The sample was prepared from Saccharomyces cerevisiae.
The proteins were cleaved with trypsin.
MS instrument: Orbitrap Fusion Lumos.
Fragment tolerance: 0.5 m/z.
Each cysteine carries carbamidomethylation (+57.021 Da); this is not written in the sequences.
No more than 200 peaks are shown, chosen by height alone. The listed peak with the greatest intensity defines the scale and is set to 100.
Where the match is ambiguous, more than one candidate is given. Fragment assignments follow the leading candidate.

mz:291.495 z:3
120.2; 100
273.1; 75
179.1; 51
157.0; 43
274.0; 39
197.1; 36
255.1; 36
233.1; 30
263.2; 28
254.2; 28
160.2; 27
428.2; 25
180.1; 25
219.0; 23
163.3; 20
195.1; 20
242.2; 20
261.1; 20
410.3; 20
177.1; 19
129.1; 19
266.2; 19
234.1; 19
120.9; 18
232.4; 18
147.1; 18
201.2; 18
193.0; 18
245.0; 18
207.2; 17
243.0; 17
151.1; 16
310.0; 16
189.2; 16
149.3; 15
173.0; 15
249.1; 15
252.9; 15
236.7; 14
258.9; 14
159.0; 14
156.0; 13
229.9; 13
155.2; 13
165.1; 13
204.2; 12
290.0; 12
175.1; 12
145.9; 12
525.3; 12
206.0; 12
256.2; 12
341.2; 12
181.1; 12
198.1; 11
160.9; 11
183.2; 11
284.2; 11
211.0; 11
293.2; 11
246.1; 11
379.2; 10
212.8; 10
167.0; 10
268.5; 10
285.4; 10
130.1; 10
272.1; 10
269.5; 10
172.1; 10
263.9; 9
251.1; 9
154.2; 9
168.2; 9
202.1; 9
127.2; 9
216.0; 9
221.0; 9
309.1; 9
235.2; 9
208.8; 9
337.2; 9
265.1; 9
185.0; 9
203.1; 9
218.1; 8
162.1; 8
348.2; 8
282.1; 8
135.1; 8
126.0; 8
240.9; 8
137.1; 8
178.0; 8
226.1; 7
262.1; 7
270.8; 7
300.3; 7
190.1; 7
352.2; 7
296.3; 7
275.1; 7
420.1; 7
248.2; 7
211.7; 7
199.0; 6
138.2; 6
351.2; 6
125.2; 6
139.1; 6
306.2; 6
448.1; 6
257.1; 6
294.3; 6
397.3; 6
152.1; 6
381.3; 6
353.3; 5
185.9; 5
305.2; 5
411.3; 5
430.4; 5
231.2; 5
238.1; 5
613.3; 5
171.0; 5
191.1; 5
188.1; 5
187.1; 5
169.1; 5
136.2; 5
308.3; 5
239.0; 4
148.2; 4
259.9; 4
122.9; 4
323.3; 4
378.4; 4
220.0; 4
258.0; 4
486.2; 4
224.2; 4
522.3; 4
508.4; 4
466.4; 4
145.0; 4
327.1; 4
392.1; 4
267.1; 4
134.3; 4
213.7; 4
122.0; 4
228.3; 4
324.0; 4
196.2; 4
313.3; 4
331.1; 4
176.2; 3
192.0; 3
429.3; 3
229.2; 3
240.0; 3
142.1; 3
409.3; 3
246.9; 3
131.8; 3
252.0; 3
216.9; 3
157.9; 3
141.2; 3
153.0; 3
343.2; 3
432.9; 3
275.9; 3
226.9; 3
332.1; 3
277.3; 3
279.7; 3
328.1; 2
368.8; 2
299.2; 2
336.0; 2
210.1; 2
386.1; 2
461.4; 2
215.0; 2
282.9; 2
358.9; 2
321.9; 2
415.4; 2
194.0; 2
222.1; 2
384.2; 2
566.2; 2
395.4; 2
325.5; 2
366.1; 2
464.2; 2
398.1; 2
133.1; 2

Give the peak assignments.
y1 at 147.1, y2 at 284.2, y3 at 341.2, y4 at 428.2, y5 at 525.3, y5^2+ at 263.2, b2 at 261.1, b3 at 348.2, a2 at 233.1, imm(F) at 120.2, y4 M+1 at 429.3

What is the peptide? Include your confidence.
FLSPSGHK (high, 95%)

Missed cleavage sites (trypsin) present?
The peptide contains none.

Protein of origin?
Large ribosomal subunit protein eL32 (RPL32, P38061), residues 65 to 72.